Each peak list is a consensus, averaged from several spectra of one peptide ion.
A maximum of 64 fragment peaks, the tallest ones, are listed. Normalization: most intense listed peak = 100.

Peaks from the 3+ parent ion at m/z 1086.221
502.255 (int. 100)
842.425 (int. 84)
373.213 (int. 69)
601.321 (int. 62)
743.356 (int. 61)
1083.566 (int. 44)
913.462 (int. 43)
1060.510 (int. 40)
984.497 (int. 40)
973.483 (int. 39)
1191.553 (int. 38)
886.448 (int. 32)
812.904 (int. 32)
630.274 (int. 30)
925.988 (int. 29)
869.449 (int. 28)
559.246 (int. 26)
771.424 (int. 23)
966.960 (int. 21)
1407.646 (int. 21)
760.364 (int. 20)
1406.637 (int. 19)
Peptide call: NSSQAAALVAAVLQGDAGLIGSAMSSDGIVEPTR (prob. 0.99)
Molecular formula: C136H230N40O50S | Calculated mass: 3255.6405 Da | Backbone bonds with an ion: 18 of 33 | Order taken from the database: N1-A6, L13-Q14, G15-L19, G21-A23, G28-I29, P32-R34
Fragment ions: y3 = 373.213, y4 = 502.255, y5 = 601.321, y7 = 771.424, y8 = 886.448, y9 = 973.483, y10 = 1060.510, y11 = 1191.553, y14 = 1406.637, y15^2 = 760.364, y20^2 = 966.960, b6 = 559.246, b7 = 630.274, b8 = 743.356, b9 = 842.425, b10 = 913.462, b11 = 984.497, b12 = 1083.566, y14 isotope = 1407.646

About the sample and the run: Derived from Zea mays. Ion dissociation was performed by CID.